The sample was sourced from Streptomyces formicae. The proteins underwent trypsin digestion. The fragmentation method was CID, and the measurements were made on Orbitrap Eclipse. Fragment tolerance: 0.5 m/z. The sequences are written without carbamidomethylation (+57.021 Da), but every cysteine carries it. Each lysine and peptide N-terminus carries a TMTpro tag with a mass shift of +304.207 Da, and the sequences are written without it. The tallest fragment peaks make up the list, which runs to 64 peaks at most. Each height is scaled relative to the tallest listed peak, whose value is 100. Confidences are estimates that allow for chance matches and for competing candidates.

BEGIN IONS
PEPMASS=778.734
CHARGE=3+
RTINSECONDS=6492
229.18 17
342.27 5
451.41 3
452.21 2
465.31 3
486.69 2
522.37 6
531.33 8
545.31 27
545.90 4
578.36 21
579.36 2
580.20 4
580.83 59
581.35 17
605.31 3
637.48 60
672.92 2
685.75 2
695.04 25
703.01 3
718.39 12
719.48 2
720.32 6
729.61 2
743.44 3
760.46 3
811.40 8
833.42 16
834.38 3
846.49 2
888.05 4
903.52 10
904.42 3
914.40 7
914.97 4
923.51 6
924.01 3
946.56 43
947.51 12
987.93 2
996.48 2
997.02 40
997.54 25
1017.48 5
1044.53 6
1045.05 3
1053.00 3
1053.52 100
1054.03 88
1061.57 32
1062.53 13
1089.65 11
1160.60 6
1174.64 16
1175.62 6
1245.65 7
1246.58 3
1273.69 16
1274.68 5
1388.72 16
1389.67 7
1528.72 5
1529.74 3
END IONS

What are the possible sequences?
1. CLPGGGGWALDPSDSAFLPL [99%]

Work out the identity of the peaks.
b18++ at 1053.52, b10++ at 637.48, b9++ at 580.83, y9 at 946.56, b17++ at 997.02, y10 at 1061.57, b8++ at 545.31, b11++ at 695.04, b2 at 578.36, y2 at 229.18, b11 at 1388.72, y11 at 1174.64, b10 at 1273.69, y10 isotope at 1062.53, y9 isotope at 947.51, b8 at 1089.65, b7 at 903.52, b11 isotope at 1389.67, y12 at 1245.65, y11 isotope at 1175.62, b16++ at 923.51, b9 at 1160.60, b10 isotope at 1274.68, y3 at 342.27, b15++ at 888.05, y12 isotope at 1246.58, b7 isotope at 904.42, b1 at 465.31, b12++ at 743.44, b6 at 846.49, b2 isotope at 579.36

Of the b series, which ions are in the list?
b1, b2, b6, b7, b8, b9, b10, b11, b12, b15, b16, b17 and b18.

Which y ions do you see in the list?
y2, y3, y9, y10, y11 and y12.